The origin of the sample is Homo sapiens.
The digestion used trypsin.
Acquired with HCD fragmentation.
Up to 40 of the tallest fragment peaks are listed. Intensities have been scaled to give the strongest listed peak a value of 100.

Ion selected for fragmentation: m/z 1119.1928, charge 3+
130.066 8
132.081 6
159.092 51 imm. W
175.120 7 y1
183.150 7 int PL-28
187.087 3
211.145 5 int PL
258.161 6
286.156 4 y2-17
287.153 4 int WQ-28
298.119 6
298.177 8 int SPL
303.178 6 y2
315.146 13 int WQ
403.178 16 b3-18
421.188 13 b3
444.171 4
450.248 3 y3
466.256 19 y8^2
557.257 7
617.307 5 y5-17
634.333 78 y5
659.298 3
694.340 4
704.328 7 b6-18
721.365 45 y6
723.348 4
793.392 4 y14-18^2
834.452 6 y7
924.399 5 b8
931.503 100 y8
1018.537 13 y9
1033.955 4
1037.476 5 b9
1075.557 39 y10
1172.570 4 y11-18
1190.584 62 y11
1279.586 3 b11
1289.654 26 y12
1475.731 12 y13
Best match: FSWMGLSDLNQEGTWQWVDGSPLSPSFQR [0.99]
PTMs: none | Molecular formula: C152H215N39O46S | Monoisotopic mass: 3354.5404 Da | Bonds covered: 16 of 28 | Organism: Homo sapiens | Measured neutral mass: 3354.557 Da | Order taken from the database: F1-W3, M4-D8, N10-Q11, E12-Q16, P25-S26